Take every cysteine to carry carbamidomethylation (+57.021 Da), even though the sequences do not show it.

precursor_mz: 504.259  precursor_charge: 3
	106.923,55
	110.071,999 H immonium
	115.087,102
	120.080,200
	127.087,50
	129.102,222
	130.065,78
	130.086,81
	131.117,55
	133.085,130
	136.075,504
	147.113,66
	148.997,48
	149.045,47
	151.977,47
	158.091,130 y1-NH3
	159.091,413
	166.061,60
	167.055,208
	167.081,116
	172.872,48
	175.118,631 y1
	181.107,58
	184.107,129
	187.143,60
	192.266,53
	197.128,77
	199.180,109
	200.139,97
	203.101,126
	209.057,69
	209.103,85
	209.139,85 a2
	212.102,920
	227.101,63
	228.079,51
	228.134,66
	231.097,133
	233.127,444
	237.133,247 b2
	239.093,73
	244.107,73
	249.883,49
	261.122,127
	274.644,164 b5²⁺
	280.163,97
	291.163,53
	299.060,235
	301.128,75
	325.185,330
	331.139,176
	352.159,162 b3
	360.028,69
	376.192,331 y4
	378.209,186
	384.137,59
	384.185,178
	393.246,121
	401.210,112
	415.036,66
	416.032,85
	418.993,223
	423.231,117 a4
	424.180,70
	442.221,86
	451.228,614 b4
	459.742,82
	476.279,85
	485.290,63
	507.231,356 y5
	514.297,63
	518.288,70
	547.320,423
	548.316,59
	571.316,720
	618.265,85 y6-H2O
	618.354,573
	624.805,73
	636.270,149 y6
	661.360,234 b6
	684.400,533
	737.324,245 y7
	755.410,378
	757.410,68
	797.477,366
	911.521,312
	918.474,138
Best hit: HVDVPIITEMGSGR, probability 0.99
Theoretical neutral mass: 1509.7610 Da
Intensity explained: 28%
Bond coverage: 10 of 13
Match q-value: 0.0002
Source protein: Cytochrome (NITMOv2_4827, A0A0K2GJR4)
Position in protein: 74-87
Precursor neutral mass: 1509.755 Da
Residues the ladder does not order: H1-V2, G11-G13

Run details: Species sampled: Nitrospira moscoviensis. Conditions of this sample: run type: fraction series; strain: M-1; genome: NZ_CP011801.1; material: cells; medium: NOB mineral salts medium with nitrite; setting: membrane bioreactor, steady state; extract: soluble protein fraction, high pH reversed-phase fractionated; fraction: high pH fraction 5. Peptides were produced with trypsin as the protease. Spectra from Q Exactive.